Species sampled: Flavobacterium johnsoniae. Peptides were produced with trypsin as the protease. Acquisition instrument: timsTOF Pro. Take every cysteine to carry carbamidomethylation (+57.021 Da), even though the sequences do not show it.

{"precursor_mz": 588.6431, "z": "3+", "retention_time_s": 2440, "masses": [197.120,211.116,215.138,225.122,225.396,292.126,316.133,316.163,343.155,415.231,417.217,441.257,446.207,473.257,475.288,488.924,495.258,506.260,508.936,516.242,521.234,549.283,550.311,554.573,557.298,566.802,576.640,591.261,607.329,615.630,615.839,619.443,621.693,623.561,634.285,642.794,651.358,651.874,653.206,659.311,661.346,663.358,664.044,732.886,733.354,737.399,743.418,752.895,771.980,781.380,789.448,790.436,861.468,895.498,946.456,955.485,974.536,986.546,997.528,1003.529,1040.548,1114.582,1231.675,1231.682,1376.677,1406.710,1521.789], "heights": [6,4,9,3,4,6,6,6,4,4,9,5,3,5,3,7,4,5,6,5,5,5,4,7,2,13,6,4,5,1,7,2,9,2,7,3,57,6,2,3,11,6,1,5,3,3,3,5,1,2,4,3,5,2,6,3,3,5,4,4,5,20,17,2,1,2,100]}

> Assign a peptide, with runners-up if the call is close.
ELGYAVQDVKGEQLSK
P(correct): 99%

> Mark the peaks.
215.138	a2
225.122	b2-H2O
475.288	y4
488.924	y13(3+)
516.242	b5-H2O
557.298	y10-H2O(2+)
607.329	y11-NH3(2+)
615.839	y11(2+)
651.358	y12(2+)
661.346	y6
732.886	y13(2+)
752.895	y14-NH3(2+)
789.448	y7
1003.529	y9
1114.582	y10-NH3
1521.789	y14